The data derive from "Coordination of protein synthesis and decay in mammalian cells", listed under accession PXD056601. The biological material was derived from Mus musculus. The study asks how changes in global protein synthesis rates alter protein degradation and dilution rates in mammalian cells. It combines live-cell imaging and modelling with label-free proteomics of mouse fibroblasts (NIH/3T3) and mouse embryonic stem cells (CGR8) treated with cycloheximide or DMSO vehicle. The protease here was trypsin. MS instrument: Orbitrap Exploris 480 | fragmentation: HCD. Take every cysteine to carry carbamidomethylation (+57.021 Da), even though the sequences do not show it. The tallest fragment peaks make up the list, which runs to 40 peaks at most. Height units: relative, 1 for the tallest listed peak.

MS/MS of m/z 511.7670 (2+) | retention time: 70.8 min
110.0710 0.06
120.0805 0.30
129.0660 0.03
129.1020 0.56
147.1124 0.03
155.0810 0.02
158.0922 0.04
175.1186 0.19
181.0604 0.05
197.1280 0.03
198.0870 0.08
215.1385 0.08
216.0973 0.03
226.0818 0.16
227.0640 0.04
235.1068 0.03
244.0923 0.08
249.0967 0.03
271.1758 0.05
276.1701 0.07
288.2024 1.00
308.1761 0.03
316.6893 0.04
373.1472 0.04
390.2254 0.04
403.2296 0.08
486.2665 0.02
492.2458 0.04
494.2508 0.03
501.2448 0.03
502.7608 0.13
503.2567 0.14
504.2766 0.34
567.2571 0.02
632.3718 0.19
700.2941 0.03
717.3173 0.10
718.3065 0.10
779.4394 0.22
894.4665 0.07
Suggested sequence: QDFKTDLR
Confidence in the match: high
PTMs: none | Molecular formula: C44H71N13O15 | Calculated mass: 1021.5193 Da | Explained intensity: 77% | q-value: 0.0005 | Neutral mass: 1021.519 Da | Specificity: one end was not made by the enzyme | Order not shown by the fragments: none
Assignments:
120.08 Imm-F
158.09 y1-NH3
175.12 y1
216.10 a2
226.08 b2-H2O
227.06 b2-NH3
244.09 b2
271.18 y2-NH3
276.17 int. FK
288.20 y2
308.18 y5-NH3²⁺
316.69 y5²⁺
373.15 b3-H2O
390.23 y6²⁺
403.23 y3
486.27 y4-H2O
492.25 int. DFKT
501.24 b4-H2O
502.76 precursor-H2O²⁺
503.26 precursor-NH3²⁺
504.28 y4
632.37 y5
717.32 b6-H2O
718.31 b6-NH3
779.44 y6
894.47 y7